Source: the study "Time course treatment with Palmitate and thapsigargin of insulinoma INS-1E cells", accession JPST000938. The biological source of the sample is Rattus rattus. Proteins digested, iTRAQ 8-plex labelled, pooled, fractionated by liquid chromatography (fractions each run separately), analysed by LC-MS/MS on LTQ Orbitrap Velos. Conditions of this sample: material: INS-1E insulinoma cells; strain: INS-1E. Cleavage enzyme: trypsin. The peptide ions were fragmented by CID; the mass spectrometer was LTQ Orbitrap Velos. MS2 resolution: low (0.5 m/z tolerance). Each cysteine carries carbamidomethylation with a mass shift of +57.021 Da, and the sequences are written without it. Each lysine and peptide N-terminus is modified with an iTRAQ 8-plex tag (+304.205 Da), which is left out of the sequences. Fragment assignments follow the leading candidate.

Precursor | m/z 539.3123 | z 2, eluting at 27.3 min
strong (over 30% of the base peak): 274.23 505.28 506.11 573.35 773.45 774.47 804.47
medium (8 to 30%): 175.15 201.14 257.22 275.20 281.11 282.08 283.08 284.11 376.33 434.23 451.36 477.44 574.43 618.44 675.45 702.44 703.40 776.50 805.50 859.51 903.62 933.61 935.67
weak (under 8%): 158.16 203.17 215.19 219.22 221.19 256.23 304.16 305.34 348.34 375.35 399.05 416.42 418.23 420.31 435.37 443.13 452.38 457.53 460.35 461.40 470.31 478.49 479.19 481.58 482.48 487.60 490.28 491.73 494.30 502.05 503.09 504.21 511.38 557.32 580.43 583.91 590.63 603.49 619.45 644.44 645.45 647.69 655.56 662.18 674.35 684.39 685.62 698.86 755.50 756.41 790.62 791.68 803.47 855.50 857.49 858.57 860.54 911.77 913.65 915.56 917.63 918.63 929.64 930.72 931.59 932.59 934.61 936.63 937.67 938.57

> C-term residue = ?
That is arginine (R).

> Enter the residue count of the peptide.
Residues: 7.

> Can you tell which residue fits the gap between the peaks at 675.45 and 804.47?
The separation is 129.02, consistent with glutamate (E) at residue mass 129.04.

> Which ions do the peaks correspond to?
y_1 +R 175.15
y_2 +V 274.23
y_4 +GE 460.35
y_5 +L 573.35
y_6 +E 702.44
b_1 +A 376.33
b_2 +E 505.28
b_3 +L 618.44
b_4 +G 675.45
b_5 +E 804.47
b_6 +V 903.62
y_1-17 158.16
y_2-18 256.23
y_2-17 257.22
y_6-18 684.39
a_1 348.34
a_2 477.44
a_5 776.50
y_4 13C 461.40
y_5 13C 574.43
b_3 13C 619.45
y_6 13C 703.40
b_5 13C 805.50

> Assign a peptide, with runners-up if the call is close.
AELGEVR
Match probability: 99%